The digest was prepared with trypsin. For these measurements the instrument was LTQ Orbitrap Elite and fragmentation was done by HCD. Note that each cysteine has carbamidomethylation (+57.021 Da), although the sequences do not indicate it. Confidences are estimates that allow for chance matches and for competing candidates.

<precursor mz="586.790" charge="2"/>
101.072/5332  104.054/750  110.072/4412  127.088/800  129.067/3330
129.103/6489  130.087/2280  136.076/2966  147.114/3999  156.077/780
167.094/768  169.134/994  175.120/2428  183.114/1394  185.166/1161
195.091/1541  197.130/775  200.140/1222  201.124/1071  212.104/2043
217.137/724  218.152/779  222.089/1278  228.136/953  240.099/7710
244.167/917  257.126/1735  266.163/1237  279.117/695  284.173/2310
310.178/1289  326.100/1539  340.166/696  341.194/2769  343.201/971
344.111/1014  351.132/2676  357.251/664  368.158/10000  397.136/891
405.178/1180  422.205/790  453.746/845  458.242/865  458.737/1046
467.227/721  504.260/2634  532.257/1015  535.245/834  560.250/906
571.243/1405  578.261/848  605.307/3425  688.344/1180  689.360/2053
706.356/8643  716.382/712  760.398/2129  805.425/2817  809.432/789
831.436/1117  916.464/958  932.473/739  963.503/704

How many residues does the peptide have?
10 residues.

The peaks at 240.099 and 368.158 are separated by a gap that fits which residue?
The observed gap, 128.059, agrees with the residue mass of glutamine (Q), 128.059.

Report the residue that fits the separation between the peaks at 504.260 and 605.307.
Observed difference: 101.047. Matching residue: threonine (T). Residue mass: 101.048.

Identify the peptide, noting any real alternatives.
[Gln->pyro-Glu]-QQQVTTYGHK (prob. 99%)

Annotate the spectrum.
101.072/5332 [Q immonium]  104.054/750 [?]  110.072/4412 [H immonium]  127.088/800 [?]  129.067/3330 [?]
129.103/6489 [y1-H2O]  130.087/2280 [y1-NH3]  136.076/2966 [Y immonium]  147.114/3999 [y1]  156.077/780 [?]
167.094/768 [?]  169.134/994 [?]  175.120/2428 [?]  183.114/1394 [int VT-H2O]  185.166/1161 [?]
195.091/1541 [?]  197.130/775 [?]  200.140/1222 [int QV-CO]  201.124/1071 [int VT]  212.104/2043 [a2]
217.137/724 [?]  218.152/779 [?]  222.089/1278 [b2-H2O]  228.136/953 [int QV]  240.099/7710 [b2]
244.167/917 [?]  257.126/1735 [int QQ]  266.163/1237 [y2-H2O]  279.117/695 [?]  284.173/2310 [y2]
310.178/1289 [?]  326.100/1539 [?]  340.166/696 [a3]  341.194/2769 [y3]  343.201/971 [?]
344.111/1014 [?]  351.132/2676 [b3-NH3]  357.251/664 [?]  368.158/10000 [b3]  397.136/891 [?]
405.178/1180 [?]  422.205/790 [?]  453.746/845 [?]  458.242/865 [y8-H2O++]  458.737/1046 [y8-NH3++]
467.227/721 [b4]  504.260/2634 [y4]  532.257/1015 [?]  535.245/834 [?]  560.250/906 [?]
571.243/1405 [?]  578.261/848 [?]  605.307/3425 [y5]  688.344/1180 [y6-H2O]  689.360/2053 [?]
706.356/8643 [y6]  716.382/712 [?]  760.398/2129 [?]  805.425/2817 [y7]  809.432/789 [?]
831.436/1117 [?]  916.464/958 [y8-NH3]  932.473/739 [?]  963.503/704 [?]